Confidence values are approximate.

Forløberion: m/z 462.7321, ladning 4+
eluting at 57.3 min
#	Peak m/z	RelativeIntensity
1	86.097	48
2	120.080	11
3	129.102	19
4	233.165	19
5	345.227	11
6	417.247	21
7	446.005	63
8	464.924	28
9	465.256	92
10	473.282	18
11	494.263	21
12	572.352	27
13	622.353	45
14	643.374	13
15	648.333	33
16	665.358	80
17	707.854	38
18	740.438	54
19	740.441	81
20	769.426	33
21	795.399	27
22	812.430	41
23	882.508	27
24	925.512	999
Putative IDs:
1. VLIDDLDVSHQPM[+15.9949]HGR (prob. 0.60)
Precursor neutral mass: 1846.899 Da
Fragment annotation:
- imm(L/I), 86.097

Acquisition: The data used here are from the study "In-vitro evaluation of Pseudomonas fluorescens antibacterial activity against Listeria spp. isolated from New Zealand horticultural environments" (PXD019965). Sample organism: Pseudomonas fluorescens. Sample details: material: cells; medium: BHI broth; time: 24 h growth; extract: whole-cell lysate, tryptic digest. Digestion enzyme: trypsin. Data were collected on TripleTOF 6600.